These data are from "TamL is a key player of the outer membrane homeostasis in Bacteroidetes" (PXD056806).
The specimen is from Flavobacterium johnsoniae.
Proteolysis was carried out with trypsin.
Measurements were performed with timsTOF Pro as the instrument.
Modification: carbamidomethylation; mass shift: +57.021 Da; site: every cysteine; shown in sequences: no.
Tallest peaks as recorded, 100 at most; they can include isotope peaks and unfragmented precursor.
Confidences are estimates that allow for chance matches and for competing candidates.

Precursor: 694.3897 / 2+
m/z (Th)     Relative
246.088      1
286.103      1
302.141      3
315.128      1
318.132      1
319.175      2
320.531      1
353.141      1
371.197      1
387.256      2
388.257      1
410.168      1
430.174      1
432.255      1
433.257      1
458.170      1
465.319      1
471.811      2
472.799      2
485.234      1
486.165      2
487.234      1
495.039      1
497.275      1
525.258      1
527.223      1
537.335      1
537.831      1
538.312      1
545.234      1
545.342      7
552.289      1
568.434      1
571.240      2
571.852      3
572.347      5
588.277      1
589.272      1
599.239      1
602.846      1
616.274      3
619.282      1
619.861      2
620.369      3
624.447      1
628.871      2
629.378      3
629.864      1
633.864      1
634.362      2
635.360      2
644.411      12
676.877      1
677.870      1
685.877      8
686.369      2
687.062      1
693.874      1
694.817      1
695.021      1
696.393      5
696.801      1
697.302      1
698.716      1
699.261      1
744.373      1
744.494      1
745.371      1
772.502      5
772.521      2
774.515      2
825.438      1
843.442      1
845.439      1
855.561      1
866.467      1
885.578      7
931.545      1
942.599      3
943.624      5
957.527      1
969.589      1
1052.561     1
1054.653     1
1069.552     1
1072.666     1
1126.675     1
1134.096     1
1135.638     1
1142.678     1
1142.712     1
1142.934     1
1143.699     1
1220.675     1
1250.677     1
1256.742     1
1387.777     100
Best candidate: MNAEGIKVLISGR
Confidence: almost certain
Alternatives: none found
Mods: none
Elemental formula: C59H106N18O18S
Precursor mass error: -0.3 ppm
Explained intensity: 68%
Backbone bonds with an ion: 9 of 12
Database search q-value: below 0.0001
From protein: Small ribosomal subunit protein uS3 (rpsC, A5FMZ4)
Protein positions: 143-155
Precursor neutral mass: 1386.765 Da
Order not shown by the fragments: A3-E4, S11-R13
Peaks accounted for: 246.088: b(2) | 302.141: y(3)-NH3 | 315.128: int NAE | 319.175: y(3) | 432.255: y(4) | 471.811: y(9)^2 | 486.165: b(5)-NH3 | 545.342: y(5) | 571.852: y(11)^2 | 588.277: a(6) | 599.239: b(6)-NH3 | 616.274: b(6) | 619.861: y(12)-H2O^2 | 620.369: y(12)-NH3^2 | 628.871: y(12)^2 | 644.411: y(6) | 685.877: precursor-NH3^2 | 744.373: b(7) | 745.371: b(7) isotope | 772.502: y(7) | 825.438: b(8)-H2O | 843.442: b(8) | 885.578: y(8) | 942.599: y(9) | 1052.561: b(10)-NH3 | 1142.678: y(11) | 1256.742: y(12) | 1387.777: precursor